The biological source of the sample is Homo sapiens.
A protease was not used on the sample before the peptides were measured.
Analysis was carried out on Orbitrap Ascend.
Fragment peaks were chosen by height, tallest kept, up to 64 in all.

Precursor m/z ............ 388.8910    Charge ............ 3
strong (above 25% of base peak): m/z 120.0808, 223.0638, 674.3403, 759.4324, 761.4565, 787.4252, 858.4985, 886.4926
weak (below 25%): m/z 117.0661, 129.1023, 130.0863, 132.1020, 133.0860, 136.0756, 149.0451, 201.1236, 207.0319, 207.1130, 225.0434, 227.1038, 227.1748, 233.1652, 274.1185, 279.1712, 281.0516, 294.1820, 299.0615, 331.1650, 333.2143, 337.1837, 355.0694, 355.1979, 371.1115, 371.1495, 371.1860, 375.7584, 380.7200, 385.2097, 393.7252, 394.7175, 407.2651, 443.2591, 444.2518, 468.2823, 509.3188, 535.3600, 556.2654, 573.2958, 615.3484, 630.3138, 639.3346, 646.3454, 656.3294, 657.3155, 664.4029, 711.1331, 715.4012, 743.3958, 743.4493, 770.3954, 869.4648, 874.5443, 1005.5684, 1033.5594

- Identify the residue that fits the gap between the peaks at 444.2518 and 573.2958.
  A gap of 129.0440 fits glutamate (E), residue mass 129.0426.

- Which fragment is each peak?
  132.10 y1 +L; 279.17 y2 +F; 444.25 b3 +RRM; 573.30 b4 +E; 674.34 b5 +T; 787.43 b6 +I; 886.49 b7 +V; 1033.56 b8 +F; 556.27 b4-NH3; 656.33 b5-H2O; 657.32 b5-NH3; 770.40 b6-NH3; 385.21 b6-H2O++; 869.46 b7-NH3; 646.35 a5; 759.43 a6; 858.50 a7; 1005.57 a8; 120.08 F immonium

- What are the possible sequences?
  1) RRMETIVFL [0.99]